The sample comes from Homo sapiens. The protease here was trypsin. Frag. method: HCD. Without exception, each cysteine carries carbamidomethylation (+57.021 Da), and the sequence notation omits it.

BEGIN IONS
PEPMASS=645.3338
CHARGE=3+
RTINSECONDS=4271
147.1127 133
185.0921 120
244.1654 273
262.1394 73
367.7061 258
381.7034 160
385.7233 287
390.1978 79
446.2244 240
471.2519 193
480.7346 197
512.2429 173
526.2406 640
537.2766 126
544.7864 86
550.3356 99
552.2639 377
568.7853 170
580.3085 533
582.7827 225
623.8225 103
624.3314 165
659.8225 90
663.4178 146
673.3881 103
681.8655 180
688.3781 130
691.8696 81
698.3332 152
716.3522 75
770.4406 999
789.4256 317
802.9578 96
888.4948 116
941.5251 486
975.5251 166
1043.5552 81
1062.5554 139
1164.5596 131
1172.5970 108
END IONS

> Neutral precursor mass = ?
1932.980 Da [(m/z − 1.00728) × 3].

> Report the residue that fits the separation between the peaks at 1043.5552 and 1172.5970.
That is a gap of 129.0418, so it matches glutamate (E) (residue mass 129.0426).

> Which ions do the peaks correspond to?
y(1) 147.1127, y(2) 262.1394, y(3) 390.1978, y(6) 673.3881, y(7) 770.4406, y(7)²⁺ 385.7233, y(9) 1043.5552, y(10) 1172.5970, y(12)²⁺ 691.8696, b(4) 552.2639, b(6)²⁺ 381.7034, b(7)²⁺ 446.2244, b(8)²⁺ 526.2406, b(9) 1164.5596, b(9)²⁺ 582.7827, b(11)²⁺ 659.8225, int PGLIQD 624.3314

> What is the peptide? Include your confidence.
{"[Carbamyl]-TNRHPLECLPGLIQDK": "99%"}